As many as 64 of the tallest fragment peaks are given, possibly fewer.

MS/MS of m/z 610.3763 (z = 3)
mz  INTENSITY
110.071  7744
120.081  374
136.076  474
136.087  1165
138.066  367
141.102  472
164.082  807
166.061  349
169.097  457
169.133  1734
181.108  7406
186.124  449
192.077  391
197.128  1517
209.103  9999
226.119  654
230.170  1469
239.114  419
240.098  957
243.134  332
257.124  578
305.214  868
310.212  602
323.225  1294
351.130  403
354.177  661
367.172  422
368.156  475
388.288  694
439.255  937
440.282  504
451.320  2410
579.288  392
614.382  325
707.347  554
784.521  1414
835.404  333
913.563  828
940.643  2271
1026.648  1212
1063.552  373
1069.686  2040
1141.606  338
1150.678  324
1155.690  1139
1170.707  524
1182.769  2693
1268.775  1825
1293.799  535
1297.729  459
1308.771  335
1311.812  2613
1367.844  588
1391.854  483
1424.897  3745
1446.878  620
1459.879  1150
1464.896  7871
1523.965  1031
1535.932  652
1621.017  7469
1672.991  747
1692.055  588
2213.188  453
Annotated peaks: 110.071 = H immonium, 141.102 = int(AP-CO), 169.097 = int(AP), 169.133 = int(PV-CO), 181.108 = a2, 197.128 = int(PV), 209.103 = b2, 243.134 = int(LE), 305.214 = tag ion, 310.212 = int(PVL), 439.255 = int(PVLE), 451.320 = y1, 940.643 = y3, 1069.686 = y4, 1182.769 = y5, 1293.799 = y6-H2O, 1311.812 = y6, 1424.897 = y7, 1523.965 = y8, 1621.017 = y9, 1692.055 = y10
ID: HAPVLELEGK(+304.21)K(+304.21)
Match confidence: 99%
Modifications: a TMTpro tag on K10 and a TMTpro tag on K11
Formula: C71[13C]14H143N17[15N]4O22
Monoisotopic mass: 1828.1068 Da
Error: +0.2 ppm
Matched intensity: 62%
Bonds covered: 9 of 10
Protein match: Adenylyl cyclase-associated protein 2 (Cap2, P52481)
Location: 321-331
Observed mass: 1828.107 Da

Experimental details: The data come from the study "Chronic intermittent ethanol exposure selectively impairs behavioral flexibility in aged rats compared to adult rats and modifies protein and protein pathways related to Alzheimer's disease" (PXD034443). Organism(s): Rattus norvegicus. Sample details: material: hippocampus; time: young adult (8 weeks old at start); tmt mix: ethanol gavage and water gavage rats; fraction: 24. Proteins were subjected to digestion with trypsin. Run on Q Exactive HF.